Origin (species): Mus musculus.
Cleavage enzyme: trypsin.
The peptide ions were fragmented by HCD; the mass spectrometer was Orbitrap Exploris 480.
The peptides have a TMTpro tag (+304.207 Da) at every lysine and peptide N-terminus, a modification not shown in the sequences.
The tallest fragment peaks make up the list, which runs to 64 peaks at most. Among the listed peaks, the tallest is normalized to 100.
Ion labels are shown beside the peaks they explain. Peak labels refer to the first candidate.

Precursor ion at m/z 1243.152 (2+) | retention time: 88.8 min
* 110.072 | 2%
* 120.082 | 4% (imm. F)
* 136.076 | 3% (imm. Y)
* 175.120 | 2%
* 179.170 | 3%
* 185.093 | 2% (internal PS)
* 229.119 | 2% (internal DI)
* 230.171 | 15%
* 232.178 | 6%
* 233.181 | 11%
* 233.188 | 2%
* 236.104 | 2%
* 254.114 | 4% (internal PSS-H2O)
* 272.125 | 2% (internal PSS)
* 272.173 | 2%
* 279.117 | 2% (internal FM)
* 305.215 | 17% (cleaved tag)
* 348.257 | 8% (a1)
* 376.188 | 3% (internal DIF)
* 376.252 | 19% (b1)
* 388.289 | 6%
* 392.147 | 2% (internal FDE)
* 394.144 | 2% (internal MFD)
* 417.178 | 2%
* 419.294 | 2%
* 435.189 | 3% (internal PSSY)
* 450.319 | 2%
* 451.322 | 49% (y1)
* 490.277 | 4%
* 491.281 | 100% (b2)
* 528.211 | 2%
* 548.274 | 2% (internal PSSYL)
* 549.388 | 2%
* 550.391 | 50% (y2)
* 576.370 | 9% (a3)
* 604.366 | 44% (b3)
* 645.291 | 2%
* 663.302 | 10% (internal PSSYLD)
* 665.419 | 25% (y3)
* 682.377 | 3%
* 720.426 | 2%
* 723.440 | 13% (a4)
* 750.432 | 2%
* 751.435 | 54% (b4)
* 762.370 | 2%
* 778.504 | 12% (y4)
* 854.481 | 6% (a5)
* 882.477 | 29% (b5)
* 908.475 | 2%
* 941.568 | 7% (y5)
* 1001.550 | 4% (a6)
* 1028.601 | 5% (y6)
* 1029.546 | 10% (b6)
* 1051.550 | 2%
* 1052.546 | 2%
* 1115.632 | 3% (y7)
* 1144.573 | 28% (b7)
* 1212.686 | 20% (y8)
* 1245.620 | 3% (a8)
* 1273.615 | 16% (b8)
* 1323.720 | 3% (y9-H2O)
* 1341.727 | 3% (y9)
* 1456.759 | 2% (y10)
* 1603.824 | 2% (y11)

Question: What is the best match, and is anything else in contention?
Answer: ADIFMFDEPSSYLDVK (0.99)

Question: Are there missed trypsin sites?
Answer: No missed cleavages.

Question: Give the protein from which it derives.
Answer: ATP-binding cassette sub-family E member 1 (Abce1, P61222), residues 235 to 250.

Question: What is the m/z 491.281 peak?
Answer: Ion b2 is the peak at m/z 491.281: the first 2 residues (AD), charge 1+.